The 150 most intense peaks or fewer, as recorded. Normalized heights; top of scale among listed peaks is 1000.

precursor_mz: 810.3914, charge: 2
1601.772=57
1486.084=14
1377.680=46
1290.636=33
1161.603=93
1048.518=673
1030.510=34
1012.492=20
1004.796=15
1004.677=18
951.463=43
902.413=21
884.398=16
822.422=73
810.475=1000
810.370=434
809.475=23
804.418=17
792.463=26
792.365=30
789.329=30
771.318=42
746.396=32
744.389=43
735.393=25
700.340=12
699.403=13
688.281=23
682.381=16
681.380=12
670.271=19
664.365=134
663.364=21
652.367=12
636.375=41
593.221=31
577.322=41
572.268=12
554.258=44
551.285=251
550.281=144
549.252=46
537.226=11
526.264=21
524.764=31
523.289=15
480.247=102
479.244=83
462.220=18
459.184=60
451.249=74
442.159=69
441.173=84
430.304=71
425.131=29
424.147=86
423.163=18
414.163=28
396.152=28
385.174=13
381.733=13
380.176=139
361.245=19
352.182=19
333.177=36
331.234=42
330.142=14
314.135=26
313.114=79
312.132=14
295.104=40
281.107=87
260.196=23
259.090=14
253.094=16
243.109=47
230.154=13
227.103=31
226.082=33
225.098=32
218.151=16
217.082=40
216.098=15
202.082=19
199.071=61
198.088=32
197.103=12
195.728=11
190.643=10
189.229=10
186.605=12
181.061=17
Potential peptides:
  QNSEIPESASSETLK	almost certain, 99%
PTMs: none
Theoretical neutral mass: 1618.7686 Da
Mass error: -0.2 ppm
Intensity explained: 30%
Bond coverage: 10 of 14
Protein match: Golgin IMH1 (IMH1, Q06704)
Measured neutral mass: 1618.768 Da
Order taken from the database: Q1-N2, A9-S10, S11-E12, L14-K15
Assignments:
- b2-H2O, 225.098
- b2-NH3, 226.082
- b2, 243.109
- y2, 260.196
- b3-H2O, 312.132
- b3-NH3, 313.114
- internal-PES, 314.135
- b3, 330.142
- y3, 361.245
- internal-PESA, 385.174
- b4-H2O, 441.173
- b4-NH3, 442.159
- b4, 459.184
- y10²⁺, 524.764
- b5-H2O, 554.258
- b5, 572.268
- y5, 577.322
- y7, 735.393
- y8-H2O, 804.418
- y8, 822.422
- y9, 951.463
- y10-H2O, 1030.510
- y10, 1048.518
- y11, 1161.603
- y12, 1290.636
- y13, 1377.680

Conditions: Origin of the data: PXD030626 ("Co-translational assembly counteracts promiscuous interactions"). The sample was sourced from Saccharomyces cerevisiae. Experimental condition: material: affinity pull-down eluate. The peptides come from proteins digested with trypsin. The experiment used Orbitrap Fusion Lumos as its mass spectrometer. These are deconvoluted peaks, so an ion of higher charge, the precursor included, can appear at its 1+ m/z.